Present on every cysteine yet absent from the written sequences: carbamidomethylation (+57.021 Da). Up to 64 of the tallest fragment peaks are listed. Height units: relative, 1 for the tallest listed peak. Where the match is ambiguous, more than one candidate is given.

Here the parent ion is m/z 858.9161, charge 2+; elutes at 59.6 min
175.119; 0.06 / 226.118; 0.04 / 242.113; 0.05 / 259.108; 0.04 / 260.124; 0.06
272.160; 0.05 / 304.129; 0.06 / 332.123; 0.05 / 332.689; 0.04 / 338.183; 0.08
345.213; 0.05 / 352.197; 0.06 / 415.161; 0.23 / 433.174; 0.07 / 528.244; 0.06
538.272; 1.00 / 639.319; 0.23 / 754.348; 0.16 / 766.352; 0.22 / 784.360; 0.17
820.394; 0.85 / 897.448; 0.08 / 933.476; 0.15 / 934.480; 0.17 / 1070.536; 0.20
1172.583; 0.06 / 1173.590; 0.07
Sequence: DAEAAKSFILDM(ox)YAR
Confidence: 60%
Fragment annotation: 175.119 (y1) | 784.360 (y6) | 897.448 (y7) | 820.394 (b8) | 933.476 (b9) | 766.352 (y6-H2O) | 934.480 (b9 iso1)

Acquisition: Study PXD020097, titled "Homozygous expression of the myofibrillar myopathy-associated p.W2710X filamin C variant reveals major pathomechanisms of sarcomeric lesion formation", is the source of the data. The sample analysed here came from Mus musculus. Recorded for this sample: material: soleus muscle fiber sarcoplasm, laser-microdissected; extract: tryptic digest. Proteolysis was carried out with trypsin. The peptides were measured on Q Exactive.